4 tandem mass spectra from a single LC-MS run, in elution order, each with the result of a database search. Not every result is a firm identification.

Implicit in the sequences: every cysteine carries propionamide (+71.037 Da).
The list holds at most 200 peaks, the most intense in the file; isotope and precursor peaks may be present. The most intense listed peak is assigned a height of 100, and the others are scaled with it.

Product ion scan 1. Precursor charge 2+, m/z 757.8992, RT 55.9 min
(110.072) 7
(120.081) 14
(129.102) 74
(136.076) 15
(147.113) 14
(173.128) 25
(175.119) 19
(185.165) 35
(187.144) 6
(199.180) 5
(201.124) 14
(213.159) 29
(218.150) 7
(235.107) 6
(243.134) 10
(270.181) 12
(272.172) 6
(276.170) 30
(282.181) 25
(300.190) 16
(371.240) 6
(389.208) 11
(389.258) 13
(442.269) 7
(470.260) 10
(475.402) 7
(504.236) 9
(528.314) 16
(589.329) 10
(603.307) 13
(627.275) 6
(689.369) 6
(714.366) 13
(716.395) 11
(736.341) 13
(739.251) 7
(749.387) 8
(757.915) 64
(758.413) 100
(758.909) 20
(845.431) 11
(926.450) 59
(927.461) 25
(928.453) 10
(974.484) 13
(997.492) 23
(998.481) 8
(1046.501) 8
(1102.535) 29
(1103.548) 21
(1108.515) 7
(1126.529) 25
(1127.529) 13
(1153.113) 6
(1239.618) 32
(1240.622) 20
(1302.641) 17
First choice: FKLEAPDADE(+14.02)LPR
Certainty: 0.85
Other possibilities: none
Mods: methylation on E10
Error: +4.1 ppm
Annotation: 120.08 is Imm-F | 175.12 is y(1) | 272.17 is y(2) | 276.17 is b(2) | 371.24 is b(3)-H2O | 389.26 is b(3) | 528.31 is y(4) | 589.33 is b(5) | 714.37 is y(6) | 749.39 is parent-NH3^2+ | 926.45 is y(8) | 927.46 is y(8) isotope | 997.49 is y(9) | 1108.52 is y(10)-H2O | 1126.53 is y(10) | 1127.53 is y(10) isotope | 1239.62 is y(11) | 1240.62 is y(11) isotope
Further peaks fit a co-eluting peptide: LVSIGAEEIVDGNAK [z=2] - 147.11 is y(1) | 213.16 is b(2) | 218.15 is y(2) | 300.19 is b(3) | 504.24 is y(5) | 603.31 is y(6) | 716.40 is y(7) | 845.43 is y(8) | 1102.54 is y(11)

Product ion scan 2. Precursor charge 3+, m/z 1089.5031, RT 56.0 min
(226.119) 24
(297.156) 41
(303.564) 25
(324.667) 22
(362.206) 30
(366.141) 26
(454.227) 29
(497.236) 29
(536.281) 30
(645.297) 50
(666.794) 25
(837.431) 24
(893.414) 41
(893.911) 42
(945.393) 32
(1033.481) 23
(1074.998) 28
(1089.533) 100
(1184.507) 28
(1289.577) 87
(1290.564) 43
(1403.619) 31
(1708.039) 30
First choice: CSETPEQVPAAPQAPGVENPPEADCMIGTGK at M+1
Certainty: 0.60
Other possibilities: none
Annotation: 226.12 is internal-PQ | 297.16 is internal-APQ | 362.21 is y(4) | 454.23 is internal-PEQV | 497.24 is internal-PGVEN | 536.28 is internal-PAAPQA | 645.30 is y(12)^2+ | 893.41 is y(17)^2+ | 893.91 is y(17)^2+ isotope | 945.39 is b(8) | 1184.51 is b(11) | 1289.58 is y(12) | 1403.62 is y(13)

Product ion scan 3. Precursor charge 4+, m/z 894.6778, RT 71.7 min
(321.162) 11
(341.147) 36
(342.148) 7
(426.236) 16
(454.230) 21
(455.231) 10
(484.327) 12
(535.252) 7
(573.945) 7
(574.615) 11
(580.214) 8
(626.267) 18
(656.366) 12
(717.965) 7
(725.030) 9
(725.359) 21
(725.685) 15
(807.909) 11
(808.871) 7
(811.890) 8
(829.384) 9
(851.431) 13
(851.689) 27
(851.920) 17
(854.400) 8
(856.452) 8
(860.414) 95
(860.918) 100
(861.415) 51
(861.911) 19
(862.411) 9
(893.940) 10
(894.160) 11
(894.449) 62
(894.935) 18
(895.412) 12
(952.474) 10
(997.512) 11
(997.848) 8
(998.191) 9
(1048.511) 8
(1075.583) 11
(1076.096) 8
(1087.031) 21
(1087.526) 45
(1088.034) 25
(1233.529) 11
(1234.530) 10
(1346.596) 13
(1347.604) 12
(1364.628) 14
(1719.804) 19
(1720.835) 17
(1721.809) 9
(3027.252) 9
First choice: unknown

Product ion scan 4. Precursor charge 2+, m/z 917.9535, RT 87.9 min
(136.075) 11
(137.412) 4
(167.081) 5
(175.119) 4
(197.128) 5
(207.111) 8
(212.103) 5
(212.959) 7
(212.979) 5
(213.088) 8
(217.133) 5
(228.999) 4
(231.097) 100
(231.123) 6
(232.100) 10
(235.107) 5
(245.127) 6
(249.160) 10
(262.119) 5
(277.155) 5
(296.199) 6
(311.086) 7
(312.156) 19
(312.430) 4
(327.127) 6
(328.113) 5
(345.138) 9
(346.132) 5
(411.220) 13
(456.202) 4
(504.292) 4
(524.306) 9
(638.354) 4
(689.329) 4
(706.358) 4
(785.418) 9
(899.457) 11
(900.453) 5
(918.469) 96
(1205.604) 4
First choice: DPVVLNFNPFISFNPD
Certainty: 0.99
Other possibilities: none
Mods: none
Error: -0.7 ppm
Annotation: 197.13 is internal-PV | 207.11 is internal-SF-CO | 212.10 is internal-NP | 213.09 is b(2) | 217.13 is internal-PF-CO | 231.10 is y(2) | 232.10 is y(2) isotope | 235.11 is internal-SF | 245.13 is internal-PF | 262.12 is internal-NF | 296.20 is internal-PVV | 312.16 is b(3) | 327.13 is y(3)-H2O | 328.11 is y(3)-NH3 | 345.14 is y(3) | 411.22 is b(4) | 524.31 is b(5) | 638.35 is b(6) | 706.36 is internal-PFISFN | 785.42 is b(7) | 899.46 is b(8) | 900.45 is b(8) isotope

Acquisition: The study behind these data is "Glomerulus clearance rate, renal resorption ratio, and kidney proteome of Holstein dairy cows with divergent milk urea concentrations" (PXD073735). Derived from Bos taurus. Proteolytic enzyme: trypsin. Spectrometer: Q Exactive HF.